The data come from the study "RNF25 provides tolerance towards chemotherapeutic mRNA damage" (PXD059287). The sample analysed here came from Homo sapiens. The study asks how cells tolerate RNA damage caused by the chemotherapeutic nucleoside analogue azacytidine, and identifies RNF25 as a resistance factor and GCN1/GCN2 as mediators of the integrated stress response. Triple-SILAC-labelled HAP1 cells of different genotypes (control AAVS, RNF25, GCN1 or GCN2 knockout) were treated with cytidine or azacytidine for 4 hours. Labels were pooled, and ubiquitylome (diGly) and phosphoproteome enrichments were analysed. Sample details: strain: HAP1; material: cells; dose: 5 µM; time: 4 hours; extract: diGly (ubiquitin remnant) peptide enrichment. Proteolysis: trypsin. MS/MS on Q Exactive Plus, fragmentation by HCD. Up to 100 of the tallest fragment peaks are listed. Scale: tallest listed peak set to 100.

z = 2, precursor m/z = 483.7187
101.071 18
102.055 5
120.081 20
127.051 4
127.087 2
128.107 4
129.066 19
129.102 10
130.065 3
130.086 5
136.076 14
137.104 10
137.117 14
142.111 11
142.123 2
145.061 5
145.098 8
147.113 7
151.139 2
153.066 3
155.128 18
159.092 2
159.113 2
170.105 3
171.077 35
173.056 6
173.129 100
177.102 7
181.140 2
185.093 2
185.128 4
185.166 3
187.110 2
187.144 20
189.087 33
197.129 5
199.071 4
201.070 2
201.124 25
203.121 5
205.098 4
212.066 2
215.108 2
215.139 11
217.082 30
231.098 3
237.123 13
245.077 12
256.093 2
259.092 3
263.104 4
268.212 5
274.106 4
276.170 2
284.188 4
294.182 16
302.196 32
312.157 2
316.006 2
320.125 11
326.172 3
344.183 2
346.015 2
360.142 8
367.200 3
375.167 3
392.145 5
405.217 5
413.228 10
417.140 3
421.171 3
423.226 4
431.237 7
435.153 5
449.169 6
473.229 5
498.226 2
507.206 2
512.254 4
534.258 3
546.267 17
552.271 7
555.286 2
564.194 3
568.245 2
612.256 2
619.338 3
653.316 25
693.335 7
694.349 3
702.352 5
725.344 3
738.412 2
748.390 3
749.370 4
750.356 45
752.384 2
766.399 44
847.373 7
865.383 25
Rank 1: TDGFDEFK[+8.0142], very strong, 99%
Modifications: a heavy SILAC label on K8 | Precursor error: +0.7 ppm | Backbone bonds with an ion: 7 of 7 | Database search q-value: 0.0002 | Measured neutral mass: 965.423 Da
Ions assigned: 102.055: imm E, 120.081: imm F, 137.117: y1-H2O, 155.128: y1, 189.087: a2, 199.071: b2-H2O, 217.082: b2, 256.093: b3-H2O, 274.106: b3, 284.188: y2-H2O, 302.196: y2, 320.125: internal-DGF, 392.145: internal-FDE, 413.228: y3-H2O, 421.171: b4, 431.237: y3, 435.153: internal-DGFD, 449.169: internal-GFDE, 546.267: y4, 693.335: y5, 750.356: y6, 847.373: y7-H2O, 865.383: y7